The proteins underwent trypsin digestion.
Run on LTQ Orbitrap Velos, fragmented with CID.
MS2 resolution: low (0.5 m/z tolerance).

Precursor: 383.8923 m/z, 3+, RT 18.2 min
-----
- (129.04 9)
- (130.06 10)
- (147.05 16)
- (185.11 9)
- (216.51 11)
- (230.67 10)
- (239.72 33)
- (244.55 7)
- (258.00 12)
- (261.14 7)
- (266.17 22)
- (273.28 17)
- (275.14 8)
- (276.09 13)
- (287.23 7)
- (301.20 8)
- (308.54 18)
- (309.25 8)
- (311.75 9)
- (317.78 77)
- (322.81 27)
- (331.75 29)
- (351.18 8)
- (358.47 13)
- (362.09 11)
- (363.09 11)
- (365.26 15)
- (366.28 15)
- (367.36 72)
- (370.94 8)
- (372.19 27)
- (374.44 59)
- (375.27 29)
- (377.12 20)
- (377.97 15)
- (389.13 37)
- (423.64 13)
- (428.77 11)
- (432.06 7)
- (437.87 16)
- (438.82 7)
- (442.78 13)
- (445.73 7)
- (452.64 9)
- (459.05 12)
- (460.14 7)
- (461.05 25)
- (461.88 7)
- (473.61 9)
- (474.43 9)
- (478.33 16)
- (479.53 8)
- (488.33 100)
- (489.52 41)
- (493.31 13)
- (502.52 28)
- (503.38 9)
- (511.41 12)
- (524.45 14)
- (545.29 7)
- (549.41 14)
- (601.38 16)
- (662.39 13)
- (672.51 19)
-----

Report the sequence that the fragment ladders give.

Precursor (3+) at m/z 383.8923: neutral mass 1148.655 Da.

Here is the y series, read from the C-terminus and starting from water plus a proton (19.018):
y1 147.05: +128.03 = K/Q
y2 276.09: +129.04 = E
y3 389.13: +113.04 = L/I
y4 488.33: +99.20 = V
y5 601.38: +113.05 = L/I
y6 672.51: +71.13 = A
Interval from the last y ion to the full peptide (MH+): 477.15 = a stretch that the mass alone does not identify

With a proton (1.007) as the starting point, the b ladder from the N-terminus reads:
b2 266.17: +265.16 = perhaps H + K/Q (order unknown)
b3 363.09: +96.92 = P
b4 478.33: +115.24 = D
b5 549.41: +71.08 = A
b6 662.39: +112.98 = L/I

From these steps alone: [gap 265.16]PDALVLE(K/Q). Read L as L or I.

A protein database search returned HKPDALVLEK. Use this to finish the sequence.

The gap of 265.16 is HK, calculated 265.154.
Peptide mass: 1148.655 Da (calculated).

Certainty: confident
Ions assigned: y1 +K (147.05), y2 +E (276.09), y3 +L (389.13), y4 +V (488.33), y5 +L (601.38), y5 2+ (301.20), y6 +A (672.51), y8 2+ +PD (442.78), b2 +HK (266.17), b3 +P (363.09), b4 +D (478.33), b4 2+ (239.72), b5 +A (549.41), b5 2+ (275.14), b6 +L (662.39), b6 2+ (331.75), b8 2+ +VL (437.87), b9 2+ +E (502.52), y3-NH3 or b7-H2O 2+ (372.19), y4 isotope (489.52)